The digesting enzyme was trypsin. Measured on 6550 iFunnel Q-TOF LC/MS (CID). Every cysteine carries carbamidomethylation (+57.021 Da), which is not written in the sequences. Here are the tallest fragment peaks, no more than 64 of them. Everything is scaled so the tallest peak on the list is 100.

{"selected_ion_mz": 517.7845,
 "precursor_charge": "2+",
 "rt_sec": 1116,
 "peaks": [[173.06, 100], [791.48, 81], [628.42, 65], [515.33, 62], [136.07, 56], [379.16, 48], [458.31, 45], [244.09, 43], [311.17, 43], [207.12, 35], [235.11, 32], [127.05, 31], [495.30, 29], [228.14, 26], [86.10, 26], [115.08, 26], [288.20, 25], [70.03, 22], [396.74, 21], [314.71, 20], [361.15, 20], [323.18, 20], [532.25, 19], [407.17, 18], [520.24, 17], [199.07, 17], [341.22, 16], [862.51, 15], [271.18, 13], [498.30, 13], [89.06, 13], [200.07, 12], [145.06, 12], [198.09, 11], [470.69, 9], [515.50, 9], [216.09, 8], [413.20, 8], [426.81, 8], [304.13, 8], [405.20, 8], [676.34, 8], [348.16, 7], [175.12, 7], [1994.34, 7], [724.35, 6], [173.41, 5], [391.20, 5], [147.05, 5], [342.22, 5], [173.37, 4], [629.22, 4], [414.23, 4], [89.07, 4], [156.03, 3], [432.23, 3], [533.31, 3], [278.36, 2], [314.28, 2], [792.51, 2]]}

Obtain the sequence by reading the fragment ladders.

The precursor at m/z 517.7845 with charge 2+ has a neutral mass of 1033.554 Da.

We read the y series from the C-terminus, starting from water plus a proton (19.018):
y1 175.12: +156.10 = R
y2 288.20: +113.08 = L/I
y4 458.31: +170.11 = a mass that would fit A + V, or G + L/I
y5 515.33: +57.02 = G
y6 628.42: +113.09 = L/I
y7 791.48: +163.06 = Y
y8 862.51: +71.03 = A
Step from the last y ion to MH+: 172.05 = a mass that would fit D + G

Starting from a proton (1.007), the b series reads from the N-terminus:
b2 173.06: +172.05 = a mass that would fit D + G
b3 244.09: +71.03 = A
b4 407.17: +163.08 = Y
b5 520.24: +113.07 = L/I

Putting the steps together: {172.05}AYLG{170.11}LR. This is not a full sequence. Any L could be I.

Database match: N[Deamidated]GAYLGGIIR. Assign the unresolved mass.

Gap 172.05 -> N[Deamidated]G (172.048)
Gap 170.11 -> GI (170.106)
Peptide mass: 1033.556 Da (calculated).

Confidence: near certain
Peak annotations: {"173.06": "b(2)", "791.48": "y(7)", "628.42": "y(6)", "515.33": "y(5)", "136.07": "Y immonium", "379.16": "a(4)", "458.31": "y(4)", "244.09": "b(3)", "228.14": "int(LGG)", "86.10": "L/I immonium", "288.20": "y(2)", "314.71": "y(6)^2", "407.17": "b(4)", "520.24": "b(5)", "862.51": "y(8)", "271.18": "y(2)-NH3", "498.30": "y(5)-NH3", "145.06": "a(2)", "175.12": "y(1)", "391.20": "int(YLGG)", "156.03": "b(2)-NH3"}